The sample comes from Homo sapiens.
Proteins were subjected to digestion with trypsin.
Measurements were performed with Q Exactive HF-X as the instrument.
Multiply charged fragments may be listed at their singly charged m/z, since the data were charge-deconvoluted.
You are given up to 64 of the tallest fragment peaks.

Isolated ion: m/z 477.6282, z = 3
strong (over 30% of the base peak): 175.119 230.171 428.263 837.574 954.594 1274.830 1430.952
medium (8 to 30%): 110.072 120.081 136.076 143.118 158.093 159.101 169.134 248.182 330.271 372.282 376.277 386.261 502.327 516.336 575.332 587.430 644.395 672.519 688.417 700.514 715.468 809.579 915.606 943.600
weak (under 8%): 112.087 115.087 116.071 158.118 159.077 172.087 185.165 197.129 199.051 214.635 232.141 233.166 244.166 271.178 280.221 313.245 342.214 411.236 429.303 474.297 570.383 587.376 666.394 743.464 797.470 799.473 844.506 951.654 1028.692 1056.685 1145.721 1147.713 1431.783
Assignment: SAK(+229.16)AGVIFPVGR, 0.99
Calculated mass: 1429.8608 Da; Explained intensity: 39%; Bonds covered: 9 of 11; From protein: Core histone macro-H2A.1 (MACROH2A1, O75367); Protein positions: 16-27; Species: Homo sapiens; Residues the ladder does not order: S1-A2, P9-V10
Labelled peaks:
m/z 175.119: y1+ +R
m/z 232.141: y2+ +G
m/z 428.263: y4+ +PV
m/z 214.635: y4++
m/z 575.332: y5+ +F
m/z 688.417: y6+ +I
m/z 844.506: y8+ +GV
m/z 159.077: b2+ +SA
m/z 516.336: b3+ +K(+229.16)
m/z 587.376: b4+ +A
m/z 644.395: b5+ +G
m/z 743.464: b6+ +V
m/z 158.093: y1-NH3+
m/z 411.236: y4-NH3+
m/z 715.468: a6+
m/z 112.087: R-NH3 immonium
m/z 120.081: F immonium
m/z 230.171: whole tag